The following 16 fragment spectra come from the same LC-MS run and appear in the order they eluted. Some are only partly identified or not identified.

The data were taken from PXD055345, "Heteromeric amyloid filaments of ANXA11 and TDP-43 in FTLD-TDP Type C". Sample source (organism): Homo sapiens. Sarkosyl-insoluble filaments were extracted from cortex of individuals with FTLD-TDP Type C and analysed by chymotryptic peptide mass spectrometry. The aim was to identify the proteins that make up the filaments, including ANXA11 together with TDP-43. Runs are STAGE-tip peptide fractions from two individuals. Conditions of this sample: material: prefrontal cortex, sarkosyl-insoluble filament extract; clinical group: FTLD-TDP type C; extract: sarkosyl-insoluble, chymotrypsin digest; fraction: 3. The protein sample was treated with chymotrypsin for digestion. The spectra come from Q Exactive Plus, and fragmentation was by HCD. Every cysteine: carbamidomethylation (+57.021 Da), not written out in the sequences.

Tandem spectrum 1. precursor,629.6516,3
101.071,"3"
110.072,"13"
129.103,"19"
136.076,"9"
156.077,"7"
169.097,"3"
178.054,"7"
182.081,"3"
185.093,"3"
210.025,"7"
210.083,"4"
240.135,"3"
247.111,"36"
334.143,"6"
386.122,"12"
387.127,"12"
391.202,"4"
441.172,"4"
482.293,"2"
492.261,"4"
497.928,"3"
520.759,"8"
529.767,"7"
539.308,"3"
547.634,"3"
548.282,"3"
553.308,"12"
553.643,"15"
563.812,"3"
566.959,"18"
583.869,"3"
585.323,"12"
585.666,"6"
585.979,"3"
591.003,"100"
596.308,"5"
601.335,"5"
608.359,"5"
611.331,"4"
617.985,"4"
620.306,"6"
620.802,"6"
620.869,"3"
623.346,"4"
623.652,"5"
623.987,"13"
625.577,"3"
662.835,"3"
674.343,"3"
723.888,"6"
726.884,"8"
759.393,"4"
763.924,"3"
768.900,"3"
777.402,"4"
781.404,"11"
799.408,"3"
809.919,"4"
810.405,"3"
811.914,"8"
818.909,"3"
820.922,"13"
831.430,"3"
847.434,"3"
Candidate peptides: {"TSHDKRISDLGNKTSPM": 0.90}
Monoisotopic mass: 1885.9316 Da
Intensity explained: 29%
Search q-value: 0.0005
Cleavage: one end was not made by the enzyme
Labelled peaks:
110.072  immonium H
247.111  y2
334.143  y3
441.172  b4
520.759  b9^2
566.959  y15^3
623.652  p-H2O^3
662.835  b12^2
723.888  y13^2
726.884  b13^2
777.402  b14^2
781.404  y14^2
811.914  b15-H2O^2
820.922  b15^2
847.434  y8

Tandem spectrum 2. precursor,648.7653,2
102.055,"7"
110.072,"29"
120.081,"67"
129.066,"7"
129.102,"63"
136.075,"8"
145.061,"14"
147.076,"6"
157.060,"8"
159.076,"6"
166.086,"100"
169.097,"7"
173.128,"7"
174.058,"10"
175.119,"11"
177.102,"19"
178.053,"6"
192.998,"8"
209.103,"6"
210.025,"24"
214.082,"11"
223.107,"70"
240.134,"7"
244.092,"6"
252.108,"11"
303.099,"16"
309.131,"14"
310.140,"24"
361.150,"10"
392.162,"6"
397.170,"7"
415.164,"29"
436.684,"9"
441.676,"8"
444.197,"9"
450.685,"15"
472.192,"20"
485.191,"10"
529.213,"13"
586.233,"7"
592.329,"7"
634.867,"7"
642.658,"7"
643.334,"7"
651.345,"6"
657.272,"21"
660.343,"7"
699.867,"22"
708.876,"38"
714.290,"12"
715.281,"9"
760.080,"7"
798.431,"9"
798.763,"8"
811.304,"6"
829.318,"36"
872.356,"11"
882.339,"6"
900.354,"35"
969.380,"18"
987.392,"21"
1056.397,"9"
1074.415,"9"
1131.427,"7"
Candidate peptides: {"GGHGYGGAGDASSGF": 0.99}
Monoisotopic mass: 1295.5167 Da
Intensity explained: 64%
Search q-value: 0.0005
Cleavage: one end was not made by the enzyme
Labelled peaks:
110.072  immonium H
120.081  immonium F
129.066  internal GA
136.075  immonium Y
145.061  internal SG
159.076  internal AS
166.086  y1
223.107  y2
244.092  internal AGD
252.108  b3
309.131  b4
310.140  y3
397.170  y4
415.164  b10^2
441.676  b11-H2O^2
444.197  a5
450.685  b11^2
472.192  b5
485.191  b12-H2O^2
529.213  b6
586.233  b7
657.272  b8
714.290  b9
811.304  b10-H2O
829.318  b10
872.356  a11
882.339  b11-H2O
900.354  b11
969.380  b12-H2O
987.392  b12
1056.397  b13-H2O
1074.415  b13
1131.427  b14

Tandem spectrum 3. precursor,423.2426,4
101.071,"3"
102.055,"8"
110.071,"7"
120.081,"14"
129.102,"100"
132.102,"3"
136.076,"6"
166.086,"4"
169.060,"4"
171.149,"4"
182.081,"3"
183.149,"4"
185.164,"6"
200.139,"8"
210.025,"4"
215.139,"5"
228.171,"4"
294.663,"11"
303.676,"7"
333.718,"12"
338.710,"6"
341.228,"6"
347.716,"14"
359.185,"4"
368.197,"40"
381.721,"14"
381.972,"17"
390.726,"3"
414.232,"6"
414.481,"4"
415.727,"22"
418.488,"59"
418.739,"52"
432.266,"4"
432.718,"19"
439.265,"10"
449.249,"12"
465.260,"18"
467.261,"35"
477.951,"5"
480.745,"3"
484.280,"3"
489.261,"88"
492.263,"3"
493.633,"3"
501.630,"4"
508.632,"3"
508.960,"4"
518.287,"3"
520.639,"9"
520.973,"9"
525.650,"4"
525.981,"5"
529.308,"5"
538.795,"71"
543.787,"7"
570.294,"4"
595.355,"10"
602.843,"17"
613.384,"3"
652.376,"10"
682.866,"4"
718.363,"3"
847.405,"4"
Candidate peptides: {"EGAKVKVLEERQRF as its M+1 isotope": 0.99}
Monoisotopic mass: 1687.9370 Da
Intensity explained: 60%
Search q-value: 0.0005
Labelled peaks:
101.071  immonium Q
102.055  a1
120.081  immonium F
166.086  y1
169.060  b2-H2O
200.139  internal AK
228.171  internal KV
303.676  y4^2
347.716  b7-H2O^2
368.197  y5^2
418.488  p-H2O^4
418.739  p-H2O^4 iso1
432.718  y6^2
467.261  b5-H2O
477.951  y11^3
480.745  y7-NH3^2
489.261  y7^2
501.630  y12^3
520.639  y13^3
520.973  y13^3 iso1
538.795  y8^2
595.355  b6-H2O
602.843  y9^2
652.376  y10^2
718.363  y5-NH3
847.405  y6-NH3

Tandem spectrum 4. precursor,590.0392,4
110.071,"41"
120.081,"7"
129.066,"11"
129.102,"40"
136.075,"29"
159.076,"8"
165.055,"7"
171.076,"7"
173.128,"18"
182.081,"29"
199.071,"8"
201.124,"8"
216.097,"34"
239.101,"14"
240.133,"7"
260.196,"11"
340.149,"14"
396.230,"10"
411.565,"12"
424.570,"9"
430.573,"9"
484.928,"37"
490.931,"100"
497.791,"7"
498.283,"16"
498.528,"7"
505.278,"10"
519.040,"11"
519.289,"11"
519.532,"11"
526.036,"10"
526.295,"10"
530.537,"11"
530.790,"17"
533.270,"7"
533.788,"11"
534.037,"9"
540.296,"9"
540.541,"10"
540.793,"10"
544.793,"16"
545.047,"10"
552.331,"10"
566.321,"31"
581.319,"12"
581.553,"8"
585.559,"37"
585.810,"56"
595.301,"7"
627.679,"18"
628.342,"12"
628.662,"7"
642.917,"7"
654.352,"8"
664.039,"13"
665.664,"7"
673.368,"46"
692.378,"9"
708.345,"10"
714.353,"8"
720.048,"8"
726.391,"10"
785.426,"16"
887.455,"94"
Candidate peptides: {"TNEEVAKNTHCSSLPHYQKL as its M+1 isotope": 0.40}
Labelled peaks:
110.071  immonium H
136.075  immonium Y
199.071  b2-NH3
216.097  b2
260.196  y2
595.301  y15^3
714.353  y18^3
785.426  y6

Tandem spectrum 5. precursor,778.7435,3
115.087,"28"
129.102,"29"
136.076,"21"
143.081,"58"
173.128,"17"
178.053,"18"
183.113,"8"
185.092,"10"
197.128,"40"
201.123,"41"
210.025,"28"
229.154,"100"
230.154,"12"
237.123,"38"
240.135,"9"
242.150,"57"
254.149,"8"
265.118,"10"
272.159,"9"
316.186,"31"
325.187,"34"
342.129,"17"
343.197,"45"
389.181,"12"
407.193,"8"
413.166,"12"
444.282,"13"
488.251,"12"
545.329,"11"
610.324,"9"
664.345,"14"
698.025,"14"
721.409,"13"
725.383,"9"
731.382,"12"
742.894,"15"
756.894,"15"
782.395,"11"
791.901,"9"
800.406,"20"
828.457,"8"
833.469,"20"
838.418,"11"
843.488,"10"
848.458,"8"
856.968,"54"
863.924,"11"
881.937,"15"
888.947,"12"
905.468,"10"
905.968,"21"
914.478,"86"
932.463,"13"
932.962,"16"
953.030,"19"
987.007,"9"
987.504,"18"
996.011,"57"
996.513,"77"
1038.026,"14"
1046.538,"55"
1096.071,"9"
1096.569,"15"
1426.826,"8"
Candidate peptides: {"AAVTYN(+0.98)GVDNNKNKGQLTKSPL as its M+1 isotope": 0.90}
Monoisotopic mass: 2332.2023 Da
Intensity explained: 71%
Labelled peaks:
115.087  a2
136.076  immonium Y
143.081  b2
173.128  internal VT-CO
183.113  internal VT-H2O
185.092  internal SP
201.123  internal VT
229.154  y2
237.123  internal TY-CO
242.150  b3
254.149  internal AVT-H2O
265.118  internal TY
272.159  internal AVT
316.186  y3
325.187  b4-H2O
343.197  b4
444.282  y4
488.251  b5-H2O
545.329  y5
698.025  y19^3
721.409  y13^2
828.457  y15^2
843.488  y8
848.458  y16-NH3^2
856.968  y16^2
905.468  y17-H2O^2
905.968  y17-NH3^2
914.478  y17^2
987.007  y18-H2O^2
987.504  y18-NH3^2
996.011  y18^2
996.513  y18^2 iso1
1038.026  y19-NH3^2
1046.538  y19^2
1096.071  y20^2
1096.569  y20^2 iso1

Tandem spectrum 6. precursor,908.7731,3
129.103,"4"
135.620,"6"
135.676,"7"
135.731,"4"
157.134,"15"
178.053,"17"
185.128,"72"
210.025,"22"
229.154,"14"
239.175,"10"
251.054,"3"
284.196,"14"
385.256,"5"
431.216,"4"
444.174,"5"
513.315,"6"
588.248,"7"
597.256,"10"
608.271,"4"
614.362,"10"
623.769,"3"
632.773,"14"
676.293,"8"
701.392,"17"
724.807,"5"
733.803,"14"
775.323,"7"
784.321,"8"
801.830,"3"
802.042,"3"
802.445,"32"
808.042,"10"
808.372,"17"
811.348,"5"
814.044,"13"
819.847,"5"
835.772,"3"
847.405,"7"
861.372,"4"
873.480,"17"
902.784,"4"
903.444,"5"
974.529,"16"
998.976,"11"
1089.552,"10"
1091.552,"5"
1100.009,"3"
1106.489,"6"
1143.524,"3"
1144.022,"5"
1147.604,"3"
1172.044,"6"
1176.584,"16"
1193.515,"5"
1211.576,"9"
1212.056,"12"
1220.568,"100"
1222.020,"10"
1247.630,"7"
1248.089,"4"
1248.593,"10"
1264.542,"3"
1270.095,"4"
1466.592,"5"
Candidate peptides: {"LAVPGSSDSRSSSSSAASDTATSTQRPL as its M+1 isotope": 0.99}
Monoisotopic mass: 2722.3006 Da
Intensity explained: 61%
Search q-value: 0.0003
Labelled peaks:
157.134  a2
185.128  b2
229.154  y2
284.196  b3
385.256  y3
444.174  internal PGSSD
513.315  y4
614.362  y5
701.392  y6
802.445  y7
814.044  y25^3
873.480  y8
974.529  y9
998.976  y20^2
1089.552  y10
1100.009  y22^2
1143.524  y23^2
1144.022  y23^2 iso1
1172.044  y24^2
1176.584  y11
1212.056  y25-NH3^2
1220.568  y25^2
1247.630  y12
1248.089  b26^2
1248.593  b26^2 iso1
1270.095  y26^2

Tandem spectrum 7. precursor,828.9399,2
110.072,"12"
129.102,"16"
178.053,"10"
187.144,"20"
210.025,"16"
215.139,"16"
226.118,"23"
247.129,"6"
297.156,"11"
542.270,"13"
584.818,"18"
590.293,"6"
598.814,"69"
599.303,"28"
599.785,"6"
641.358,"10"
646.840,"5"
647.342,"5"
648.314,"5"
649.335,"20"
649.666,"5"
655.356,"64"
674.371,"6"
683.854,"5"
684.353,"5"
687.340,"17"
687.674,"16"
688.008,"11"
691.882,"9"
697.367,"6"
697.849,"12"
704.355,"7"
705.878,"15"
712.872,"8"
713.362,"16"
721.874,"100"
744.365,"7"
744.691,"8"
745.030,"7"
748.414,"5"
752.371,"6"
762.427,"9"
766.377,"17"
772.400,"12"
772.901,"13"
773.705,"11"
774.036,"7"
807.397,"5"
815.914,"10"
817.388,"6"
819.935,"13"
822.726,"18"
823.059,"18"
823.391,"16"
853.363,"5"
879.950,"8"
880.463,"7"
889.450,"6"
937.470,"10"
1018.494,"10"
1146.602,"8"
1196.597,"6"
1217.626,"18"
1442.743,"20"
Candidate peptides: {"ITPQAKERVCNLID": 0.99}
Monoisotopic mass: 1655.8665 Da
Intensity explained: 36%
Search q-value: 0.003
Cleavage: one end was not made by the enzyme
Labelled peaks:
187.144  a2
215.139  b2
247.129  y2
297.156  internal PQA
649.335  b11^2
697.367  b12-NH3^2
705.878  b12^2
712.872  y12-H2O^2
713.362  y12-NH3^2
721.874  y12^2
762.427  b13^2
772.400  y13^2
772.901  y13^2 iso1
819.935  p-H2O^2
889.450  y7
1018.494  y8
1146.602  y9
1217.626  y10
1442.743  y12

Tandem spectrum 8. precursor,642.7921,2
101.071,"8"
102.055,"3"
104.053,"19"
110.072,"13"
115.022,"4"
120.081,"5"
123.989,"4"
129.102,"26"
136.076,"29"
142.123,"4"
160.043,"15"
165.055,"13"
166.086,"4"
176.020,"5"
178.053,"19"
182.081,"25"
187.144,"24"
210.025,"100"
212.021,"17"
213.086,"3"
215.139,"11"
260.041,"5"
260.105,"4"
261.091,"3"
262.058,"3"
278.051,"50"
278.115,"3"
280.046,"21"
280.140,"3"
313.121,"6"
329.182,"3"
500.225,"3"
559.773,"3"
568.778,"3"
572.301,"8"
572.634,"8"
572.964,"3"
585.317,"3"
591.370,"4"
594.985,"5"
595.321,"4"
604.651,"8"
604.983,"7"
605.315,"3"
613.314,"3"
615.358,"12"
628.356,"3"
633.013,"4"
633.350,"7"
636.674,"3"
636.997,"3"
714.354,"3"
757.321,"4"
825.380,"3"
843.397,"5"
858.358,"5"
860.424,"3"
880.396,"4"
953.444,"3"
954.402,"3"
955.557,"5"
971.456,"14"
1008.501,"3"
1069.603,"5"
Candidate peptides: {"ITNFHTEQMY as its M+1 isotope": 0.99}
Monoisotopic mass: 1282.5652 Da
Intensity explained: 30%
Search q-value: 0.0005
Labelled peaks:
101.071  immonium Q
102.055  immonium E
104.053  immonium M
110.072  immonium H
120.081  immonium F
136.076  immonium Y
182.081  y1
187.144  a2
215.139  b2
313.121  y2
329.182  b3
500.225  internal TNFH
585.317  a5
613.314  b5
714.354  b6
825.380  b7-H2O
843.397  b7
953.444  b8-H2O
971.456  b8

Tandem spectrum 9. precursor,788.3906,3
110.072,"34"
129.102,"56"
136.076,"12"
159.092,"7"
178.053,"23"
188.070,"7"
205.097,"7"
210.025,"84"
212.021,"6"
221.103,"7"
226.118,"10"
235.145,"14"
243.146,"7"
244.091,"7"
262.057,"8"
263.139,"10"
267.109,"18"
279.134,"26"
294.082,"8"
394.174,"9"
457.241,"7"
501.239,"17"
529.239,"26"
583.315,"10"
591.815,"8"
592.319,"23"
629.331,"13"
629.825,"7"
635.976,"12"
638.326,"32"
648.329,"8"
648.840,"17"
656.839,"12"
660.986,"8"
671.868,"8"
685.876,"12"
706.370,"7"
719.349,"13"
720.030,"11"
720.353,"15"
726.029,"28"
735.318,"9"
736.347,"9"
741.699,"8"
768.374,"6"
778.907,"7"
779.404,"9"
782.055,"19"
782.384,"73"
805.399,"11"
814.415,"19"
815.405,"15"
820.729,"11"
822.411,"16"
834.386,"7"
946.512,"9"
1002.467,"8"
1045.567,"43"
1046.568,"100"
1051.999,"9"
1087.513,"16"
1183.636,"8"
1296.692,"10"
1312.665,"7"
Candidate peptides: {"NKVDYDRIRDVGPDRAASEW as its M+1 isotope": 0.90}
Monoisotopic mass: 2361.1462 Da
Intensity explained: 27%
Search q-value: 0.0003
Labelled peaks:
136.076  immonium Y
159.092  immonium W
205.097  y1
226.118  b2-NH3
243.146  b2
457.241  b4
629.331  b10-H2O^2
638.326  b10^2
719.349  y6
720.353  y6 iso1
782.055  p-H2O^3
782.384  p-NH3^3
814.415  y14^2
822.411  b14^2
834.386  y7
1002.467  y17-NH3^2
1051.999  y18-NH3^2
1087.513  y10

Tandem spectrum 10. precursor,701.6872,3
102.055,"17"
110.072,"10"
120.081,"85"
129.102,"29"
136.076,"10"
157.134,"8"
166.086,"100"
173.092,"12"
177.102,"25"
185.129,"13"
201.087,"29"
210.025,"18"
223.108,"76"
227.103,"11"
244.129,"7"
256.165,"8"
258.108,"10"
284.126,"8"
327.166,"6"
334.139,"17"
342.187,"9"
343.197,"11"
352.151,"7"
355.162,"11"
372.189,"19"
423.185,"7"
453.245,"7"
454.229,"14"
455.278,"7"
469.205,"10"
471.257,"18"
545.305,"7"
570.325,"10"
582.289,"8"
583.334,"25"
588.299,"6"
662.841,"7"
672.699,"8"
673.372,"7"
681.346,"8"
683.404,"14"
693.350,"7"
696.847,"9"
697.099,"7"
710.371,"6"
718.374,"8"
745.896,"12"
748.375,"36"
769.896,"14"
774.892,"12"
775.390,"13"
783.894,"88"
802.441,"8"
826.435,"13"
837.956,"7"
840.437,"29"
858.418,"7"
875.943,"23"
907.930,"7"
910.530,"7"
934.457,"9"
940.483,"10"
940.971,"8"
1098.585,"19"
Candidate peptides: {"NARIQKAQGMPEGGGALAEGF as its M+1 isotope": 0.99}
Monoisotopic mass: 2101.0375 Da
Intensity explained: 65%
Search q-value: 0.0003
Labelled peaks:
102.055  immonium E
120.081  immonium F
157.134  internal AL-CO
166.086  y1
173.092  internal AE-CO
185.129  internal AL
201.087  internal AE
223.108  y2
227.103  internal PE
256.165  internal ALA
258.108  internal AEG
284.126  internal PEG
334.139  y3-H2O
342.187  b3
352.151  y3
423.185  y4
455.278  b4
469.205  internal PEGGGA
583.334  b5
662.841  b12^2
748.375  b15^2
774.892  b16-H2O^2
775.390  b16-NH3^2
783.894  b16^2
840.437  b17^2
875.943  b18^2
910.530  b8
940.483  b19^2
1098.585  b10

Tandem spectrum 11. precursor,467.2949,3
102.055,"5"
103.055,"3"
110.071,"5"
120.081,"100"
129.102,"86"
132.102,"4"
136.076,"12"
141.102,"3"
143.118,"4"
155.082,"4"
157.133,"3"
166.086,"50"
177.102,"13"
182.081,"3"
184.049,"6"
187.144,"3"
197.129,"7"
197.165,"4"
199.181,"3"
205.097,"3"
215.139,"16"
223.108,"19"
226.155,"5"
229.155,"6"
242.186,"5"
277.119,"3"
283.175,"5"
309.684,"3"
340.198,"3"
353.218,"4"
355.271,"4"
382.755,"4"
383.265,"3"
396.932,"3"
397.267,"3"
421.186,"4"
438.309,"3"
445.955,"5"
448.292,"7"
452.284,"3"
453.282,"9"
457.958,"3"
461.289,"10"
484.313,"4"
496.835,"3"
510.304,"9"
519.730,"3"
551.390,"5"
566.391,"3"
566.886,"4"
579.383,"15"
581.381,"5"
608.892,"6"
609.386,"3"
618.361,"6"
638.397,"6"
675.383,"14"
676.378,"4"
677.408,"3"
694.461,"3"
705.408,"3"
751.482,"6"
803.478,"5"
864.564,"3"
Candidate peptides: {"EIKLIKGPKGLGF": 0.99}
Monoisotopic mass: 1398.8599 Da
Intensity explained: 51%
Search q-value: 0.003
Cleavage: one end was not made by the enzyme
Labelled peaks:
102.055  a1
120.081  immonium F
155.082  internal GP
166.086  y1
205.097  y2-H2O
215.139  a2
223.108  y2
226.155  internal PK
242.186  internal IK
283.175  internal KGP
309.684  y6^2
340.198  internal GPKG
353.218  b3-H2O
355.271  internal IKL
382.755  b7-H2O^2
453.282  internal PKGLG
461.289  p-H2O^3
484.313  b4
608.892  b12-H2O^2
609.386  b12-NH3^2
618.361  y6
675.383  y7
803.478  y8

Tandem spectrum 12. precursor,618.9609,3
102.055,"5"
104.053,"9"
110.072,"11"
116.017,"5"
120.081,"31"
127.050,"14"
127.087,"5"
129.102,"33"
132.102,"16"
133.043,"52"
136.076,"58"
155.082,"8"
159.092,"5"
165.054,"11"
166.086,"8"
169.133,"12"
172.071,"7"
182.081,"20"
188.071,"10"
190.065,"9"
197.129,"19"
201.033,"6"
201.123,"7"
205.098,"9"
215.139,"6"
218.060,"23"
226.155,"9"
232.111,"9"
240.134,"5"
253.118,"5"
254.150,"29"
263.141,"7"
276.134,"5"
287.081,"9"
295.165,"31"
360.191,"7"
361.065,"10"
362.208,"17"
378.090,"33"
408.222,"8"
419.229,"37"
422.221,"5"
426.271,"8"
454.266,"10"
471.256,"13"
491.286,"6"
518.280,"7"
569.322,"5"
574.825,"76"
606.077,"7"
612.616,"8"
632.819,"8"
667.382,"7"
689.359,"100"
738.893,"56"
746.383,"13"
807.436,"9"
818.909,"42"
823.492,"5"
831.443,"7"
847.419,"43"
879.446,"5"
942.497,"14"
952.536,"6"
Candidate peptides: {"CGCVGGDLREERVSFL as its M+1 isotope": 0.99}
Monoisotopic mass: 1852.8560 Da
Intensity explained: 46%
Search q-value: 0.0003
Labelled peaks:
102.055  immonium E
120.081  immonium F
132.102  y1
133.043  a1
190.065  a2
218.060  b2
378.090  b3
518.280  y8^2
574.825  y9^2
612.616  p-H2O^3
689.359  y12^2
738.893  y13^2
818.909  y14^2
847.419  y15^2

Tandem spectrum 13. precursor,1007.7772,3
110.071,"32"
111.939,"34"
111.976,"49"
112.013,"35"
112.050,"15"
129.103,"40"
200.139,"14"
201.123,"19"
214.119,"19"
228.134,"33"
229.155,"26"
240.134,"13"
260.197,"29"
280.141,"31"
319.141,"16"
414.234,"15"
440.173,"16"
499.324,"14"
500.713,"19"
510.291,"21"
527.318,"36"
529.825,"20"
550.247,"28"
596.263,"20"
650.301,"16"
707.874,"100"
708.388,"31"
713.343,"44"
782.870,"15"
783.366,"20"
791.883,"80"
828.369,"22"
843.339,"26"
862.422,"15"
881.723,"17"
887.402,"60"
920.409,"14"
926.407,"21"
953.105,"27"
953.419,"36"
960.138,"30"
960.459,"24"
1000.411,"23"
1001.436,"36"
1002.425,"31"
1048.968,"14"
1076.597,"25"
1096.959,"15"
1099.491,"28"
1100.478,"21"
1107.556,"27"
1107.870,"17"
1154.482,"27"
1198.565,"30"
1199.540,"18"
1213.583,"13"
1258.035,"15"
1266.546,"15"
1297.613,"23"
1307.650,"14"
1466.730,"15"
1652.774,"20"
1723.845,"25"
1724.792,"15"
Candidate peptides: {"SSADQSSLMEESADQAQRRDDMLRMY as its M+1 isotope": 0.60}
Labelled peaks:
550.247  y8^2
713.343  y5
782.870  y12-H2O^2
783.366  y12-NH3^2
791.883  y12^2
828.369  y6
1001.436  p-H2O^3
1048.968  y17-NH3^2
1096.959  b20^2
1099.491  y8
1154.482  b21^2
1258.035  y21-NH3^2
1266.546  y21^2

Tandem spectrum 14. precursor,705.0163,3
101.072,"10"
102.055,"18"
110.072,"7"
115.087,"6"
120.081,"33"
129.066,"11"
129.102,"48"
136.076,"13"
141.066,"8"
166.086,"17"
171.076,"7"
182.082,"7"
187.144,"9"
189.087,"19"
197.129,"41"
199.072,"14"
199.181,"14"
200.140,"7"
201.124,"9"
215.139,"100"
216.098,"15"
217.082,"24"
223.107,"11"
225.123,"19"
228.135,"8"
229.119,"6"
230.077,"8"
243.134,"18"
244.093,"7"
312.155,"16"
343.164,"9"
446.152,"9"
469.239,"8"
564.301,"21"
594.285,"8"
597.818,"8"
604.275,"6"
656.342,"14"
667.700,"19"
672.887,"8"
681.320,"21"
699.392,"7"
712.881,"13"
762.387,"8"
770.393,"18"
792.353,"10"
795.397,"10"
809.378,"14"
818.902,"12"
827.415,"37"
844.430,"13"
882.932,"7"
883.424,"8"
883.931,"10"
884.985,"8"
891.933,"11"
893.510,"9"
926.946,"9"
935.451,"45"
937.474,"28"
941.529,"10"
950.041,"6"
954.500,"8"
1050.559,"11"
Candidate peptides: {"ELSENDLNFIKQSKDGAGF as its M+1 isotope": 0.99}
Monoisotopic mass: 2111.0171 Da
Intensity explained: 69%
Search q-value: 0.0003
Labelled peaks:
101.072  immonium Q
102.055  a1
120.081  immonium F
129.066  internal GA
166.086  y1
189.087  internal SE-CO
199.072  internal SE-H2O
200.140  internal LN-CO
201.124  internal LS
215.139  a2
216.098  internal QS
217.082  internal SE
223.107  y2
225.123  b2-H2O
228.135  internal LN
229.119  internal DL
230.077  internal ND
243.134  b2
244.093  internal EN
312.155  b3-H2O
343.164  internal NDL
446.152  internal SEND
469.239  y9^2
594.285  y6
656.342  y12^2
681.320  y7
712.881  y13^2
770.393  y14^2
792.353  y8-NH3
809.378  y8
818.902  y15-NH3^2
827.415  y15^2
882.932  y16-H2O^2
883.424  y16-NH3^2
883.931  y16-NH3^2 iso1
891.933  y16^2
926.946  y17-NH3^2
935.451  y17^2
937.474  y9
1050.559  y10

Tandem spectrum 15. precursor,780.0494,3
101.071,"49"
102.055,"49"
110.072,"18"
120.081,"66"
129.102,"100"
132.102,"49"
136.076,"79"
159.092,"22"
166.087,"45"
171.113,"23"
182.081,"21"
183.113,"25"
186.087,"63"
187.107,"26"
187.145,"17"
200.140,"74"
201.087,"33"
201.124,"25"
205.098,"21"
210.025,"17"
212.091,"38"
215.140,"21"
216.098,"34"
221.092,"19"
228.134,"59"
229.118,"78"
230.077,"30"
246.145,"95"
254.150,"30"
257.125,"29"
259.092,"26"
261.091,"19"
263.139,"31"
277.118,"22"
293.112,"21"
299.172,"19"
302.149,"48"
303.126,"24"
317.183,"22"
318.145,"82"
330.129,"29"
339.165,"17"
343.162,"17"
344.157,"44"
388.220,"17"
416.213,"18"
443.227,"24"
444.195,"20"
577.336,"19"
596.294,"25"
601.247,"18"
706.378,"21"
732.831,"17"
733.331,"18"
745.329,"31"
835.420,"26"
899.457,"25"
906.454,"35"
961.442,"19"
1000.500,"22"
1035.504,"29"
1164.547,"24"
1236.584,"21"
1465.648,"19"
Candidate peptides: {"AKTLYEEAEEANDLSQQVANL as its M+2 isotope": 0.95}
Monoisotopic mass: 2335.1179 Da
Intensity explained: 42%
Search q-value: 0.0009
Labelled peaks:
101.071  immonium Q
102.055  immonium E
132.102  y1
136.076  immonium Y
183.113  b2-NH3
200.140  b2
228.134  y2-H2O
229.118  y2-NH3
246.145  y2
299.172  y3-H2O
317.183  y3
330.129  internal EEA
343.162  internal NDL
344.157  internal SQQ
443.227  internal SQQV
577.336  b5
706.378  b6
732.831  b13^2
733.331  b13^2 iso1
835.420  b7
906.454  b8
1035.504  b9
1164.547  b10

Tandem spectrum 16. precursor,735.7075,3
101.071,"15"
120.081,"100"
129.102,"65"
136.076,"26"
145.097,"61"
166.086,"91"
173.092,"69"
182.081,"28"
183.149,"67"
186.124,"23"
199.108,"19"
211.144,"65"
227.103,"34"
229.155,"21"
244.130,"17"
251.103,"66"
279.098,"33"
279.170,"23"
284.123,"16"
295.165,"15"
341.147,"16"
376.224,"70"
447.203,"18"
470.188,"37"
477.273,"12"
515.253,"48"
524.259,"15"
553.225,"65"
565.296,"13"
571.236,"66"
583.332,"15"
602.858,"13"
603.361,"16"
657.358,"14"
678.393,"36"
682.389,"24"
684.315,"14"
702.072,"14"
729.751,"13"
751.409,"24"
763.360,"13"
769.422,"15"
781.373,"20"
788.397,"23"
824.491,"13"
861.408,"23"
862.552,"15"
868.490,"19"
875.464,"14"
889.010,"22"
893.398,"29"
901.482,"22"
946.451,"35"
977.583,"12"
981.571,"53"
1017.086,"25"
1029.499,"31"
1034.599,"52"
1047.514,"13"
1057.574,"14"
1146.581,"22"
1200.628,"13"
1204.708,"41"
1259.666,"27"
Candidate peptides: {"DYPKQTQVSVLPEGGETPLF": 0.90}
Monoisotopic mass: 2204.1001 Da
Intensity explained: 41%
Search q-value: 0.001
Cleavage: one end was not made by the enzyme
Labelled peaks:
101.071  immonium Q
120.081  immonium F
136.076  immonium Y
166.086  y1
251.103  a2
279.098  b2
279.170  y2
284.123  internal PEG
341.147  internal PEGG
376.224  y3
470.188  internal PEGGE
477.273  y4
515.253  b9-H2O^2
524.259  b9^2
571.236  internal PEGGET
682.389  internal PKQTQV
861.408  b7
946.451  y9
1029.499  b9-H2O
1047.514  b9
1146.581  b10
1259.666  b11